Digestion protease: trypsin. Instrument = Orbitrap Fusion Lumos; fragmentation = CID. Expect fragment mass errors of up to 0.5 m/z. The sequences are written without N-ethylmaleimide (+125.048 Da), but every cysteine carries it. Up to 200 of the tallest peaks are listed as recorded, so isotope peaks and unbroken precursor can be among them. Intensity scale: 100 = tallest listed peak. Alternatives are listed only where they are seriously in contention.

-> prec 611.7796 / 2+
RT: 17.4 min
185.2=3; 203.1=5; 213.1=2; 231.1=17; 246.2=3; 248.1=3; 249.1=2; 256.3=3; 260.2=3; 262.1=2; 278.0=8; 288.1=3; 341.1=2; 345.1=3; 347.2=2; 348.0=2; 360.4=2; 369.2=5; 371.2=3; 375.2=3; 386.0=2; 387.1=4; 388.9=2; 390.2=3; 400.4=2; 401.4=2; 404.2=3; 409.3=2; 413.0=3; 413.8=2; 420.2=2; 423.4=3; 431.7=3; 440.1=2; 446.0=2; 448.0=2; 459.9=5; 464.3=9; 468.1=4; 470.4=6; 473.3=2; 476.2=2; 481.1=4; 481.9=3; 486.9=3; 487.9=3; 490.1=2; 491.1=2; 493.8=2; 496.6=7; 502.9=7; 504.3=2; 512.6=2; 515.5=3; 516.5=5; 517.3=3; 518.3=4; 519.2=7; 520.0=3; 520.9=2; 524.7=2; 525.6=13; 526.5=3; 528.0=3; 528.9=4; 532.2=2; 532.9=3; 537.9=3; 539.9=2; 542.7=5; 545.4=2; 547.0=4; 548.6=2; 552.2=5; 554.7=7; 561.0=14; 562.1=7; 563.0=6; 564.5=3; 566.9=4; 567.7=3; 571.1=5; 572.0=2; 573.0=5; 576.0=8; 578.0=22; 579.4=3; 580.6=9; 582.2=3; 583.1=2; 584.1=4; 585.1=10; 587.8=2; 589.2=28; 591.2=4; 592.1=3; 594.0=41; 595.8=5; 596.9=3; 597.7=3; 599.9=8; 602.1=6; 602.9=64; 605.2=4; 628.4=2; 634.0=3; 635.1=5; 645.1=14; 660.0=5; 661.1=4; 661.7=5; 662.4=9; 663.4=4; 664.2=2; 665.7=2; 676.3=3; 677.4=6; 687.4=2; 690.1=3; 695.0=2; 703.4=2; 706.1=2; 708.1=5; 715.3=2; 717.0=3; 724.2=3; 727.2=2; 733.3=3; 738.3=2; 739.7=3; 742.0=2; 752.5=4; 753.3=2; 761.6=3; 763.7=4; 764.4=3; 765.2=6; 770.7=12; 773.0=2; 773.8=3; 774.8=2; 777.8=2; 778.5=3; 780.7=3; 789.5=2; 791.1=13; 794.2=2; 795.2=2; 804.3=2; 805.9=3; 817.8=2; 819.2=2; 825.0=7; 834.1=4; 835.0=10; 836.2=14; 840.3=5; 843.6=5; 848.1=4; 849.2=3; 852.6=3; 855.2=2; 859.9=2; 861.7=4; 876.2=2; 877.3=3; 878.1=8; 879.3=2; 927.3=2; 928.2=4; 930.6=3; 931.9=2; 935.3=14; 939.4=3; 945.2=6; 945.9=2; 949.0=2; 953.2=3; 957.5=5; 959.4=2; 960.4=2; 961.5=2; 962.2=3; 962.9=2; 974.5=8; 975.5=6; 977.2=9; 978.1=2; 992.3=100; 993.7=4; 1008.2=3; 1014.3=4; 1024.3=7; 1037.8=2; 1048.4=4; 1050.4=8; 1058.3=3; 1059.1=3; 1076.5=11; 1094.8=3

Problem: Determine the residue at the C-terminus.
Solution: Lysine [K].

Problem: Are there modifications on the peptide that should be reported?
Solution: Nope.

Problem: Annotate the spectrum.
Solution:
231.1,b2
278.0,y2
345.1,b4
464.3,y3
561.0,y10++ or y4-NH3
578.0,y4
602.9,prec-H2O++
645.1,b7
791.1,y6
878.1,y7
935.3,y8
992.3,y9
1076.5,b10

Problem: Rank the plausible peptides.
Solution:
1. TEGGSNVNWMK (prob. 99%)

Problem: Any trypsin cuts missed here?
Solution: Count: 0.

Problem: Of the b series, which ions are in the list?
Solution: b2, b4, b7 and b10.

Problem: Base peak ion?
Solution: For m/z 992.3, the assignment is y9: the last 9 residues (GGSNVNWMK), charge 1+.

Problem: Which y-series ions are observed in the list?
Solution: y2, y3, y4, y6, y7, y8 and y9.